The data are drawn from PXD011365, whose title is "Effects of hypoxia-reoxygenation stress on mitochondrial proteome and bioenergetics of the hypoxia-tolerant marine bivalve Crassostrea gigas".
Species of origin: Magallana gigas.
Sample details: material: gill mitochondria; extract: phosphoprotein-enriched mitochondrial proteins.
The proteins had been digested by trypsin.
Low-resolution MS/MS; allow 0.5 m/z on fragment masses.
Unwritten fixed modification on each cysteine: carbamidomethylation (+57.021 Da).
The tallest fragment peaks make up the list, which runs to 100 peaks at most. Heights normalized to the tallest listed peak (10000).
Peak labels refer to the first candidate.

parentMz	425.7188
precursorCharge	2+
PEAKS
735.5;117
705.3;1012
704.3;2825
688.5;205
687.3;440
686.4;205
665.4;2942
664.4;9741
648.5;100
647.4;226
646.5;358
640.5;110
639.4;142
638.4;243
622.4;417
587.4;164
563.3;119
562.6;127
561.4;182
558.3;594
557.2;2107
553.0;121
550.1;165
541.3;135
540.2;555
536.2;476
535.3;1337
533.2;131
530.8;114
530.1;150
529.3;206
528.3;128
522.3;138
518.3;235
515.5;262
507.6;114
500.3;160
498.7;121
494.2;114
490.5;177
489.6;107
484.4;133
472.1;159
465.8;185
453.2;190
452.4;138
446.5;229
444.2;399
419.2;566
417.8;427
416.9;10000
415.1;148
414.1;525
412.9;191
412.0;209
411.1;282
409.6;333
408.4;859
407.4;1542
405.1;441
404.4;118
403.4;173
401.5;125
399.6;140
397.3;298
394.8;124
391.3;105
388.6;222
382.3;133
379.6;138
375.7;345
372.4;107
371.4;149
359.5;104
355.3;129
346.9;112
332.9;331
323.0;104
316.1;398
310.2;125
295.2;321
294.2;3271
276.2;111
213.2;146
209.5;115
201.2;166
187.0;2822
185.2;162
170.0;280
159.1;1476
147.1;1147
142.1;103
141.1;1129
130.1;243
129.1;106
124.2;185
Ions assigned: [(147.1, "y1 +K"), (294.2, "y2 +F"), (407.4, "y3 +I"), (535.3, "y4 +Q"), (664.4, "y5 +E"), (187.0, "b2 +GE"), (316.1, "b3 +E"), (444.2, "b4 +Q"), (557.2, "b5 +I"), (704.3, "b6 +F"), (130.1, "y1-NH3"), (518.3, "y4-NH3"), (540.2, "b5-NH3"), (686.4, "b6-H2O"), (687.3, "b6-NH3"), (159.1, "a2"), (529.3, "a5"), (416.9, "parent-H2O++"), (536.2, "y4 M+1"), (541.3, "b5-NH3 M+1"), (558.3, "b5 M+1"), (665.4, "y5 M+1"), (688.5, "b6-NH3 M+1"), (705.3, "b6 M+1")]
Best match: GEEQIFK, 99%
PTMs: none | Precursor error: -0.2 ppm | Explained intensity: 74% | Cleavages seen: 5 of 6 | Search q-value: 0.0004 | Precursor neutral mass: 849.423 Da